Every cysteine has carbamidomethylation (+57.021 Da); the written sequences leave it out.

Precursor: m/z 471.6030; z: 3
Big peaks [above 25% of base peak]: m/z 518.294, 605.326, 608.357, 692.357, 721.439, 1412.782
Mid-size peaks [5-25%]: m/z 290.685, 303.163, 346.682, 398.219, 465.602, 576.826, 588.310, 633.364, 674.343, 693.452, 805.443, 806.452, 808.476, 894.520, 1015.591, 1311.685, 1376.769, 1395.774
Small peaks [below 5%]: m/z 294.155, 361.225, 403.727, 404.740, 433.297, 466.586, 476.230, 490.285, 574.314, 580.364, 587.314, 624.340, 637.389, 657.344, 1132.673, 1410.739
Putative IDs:
1) FLHPLLSSK[+86.0368]ER, 0.90
Mods: hydroxyisobutyrylation on K9
Elemental formula: C65H105N17O18
Theoretical neutral mass: 1411.7823 Da
Precursor mass error: +3.4 ppm
Intensity explained: 70%
Bonds covered: 7 of 10
Protein match: Receptor expression-enhancing protein 3 (Reep3, Q99KK1)
Location: 91-101
Precursor neutral mass: 1411.787 Da
Stretches of unproven order: P4-L5, K9-R11
Peak annotations: y4^2+ 303.163, y5^2+ 346.682, b6^2+ 361.225, b3 398.219, b7^2+ 404.740, precursor-H2O^3+ 465.602, y3 518.294, y9^2+ 576.826, a5 580.364, y4-H2O 587.314, y4 605.326, b5 608.357, y10^2+ 633.364, y5-H2O 674.343, y5 692.357, b6 721.439, y6 805.443, b7 808.476, y8 1015.591

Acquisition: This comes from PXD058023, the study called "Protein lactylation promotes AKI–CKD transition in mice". Sample organism: Mus musculus. Sample conditions: material: kidney. Proteins were proteolysed with trypsin. Instrument = timsTOF Pro. These are deconvoluted peaks, so an ion of higher charge, the precursor included, can appear at its 1+ m/z.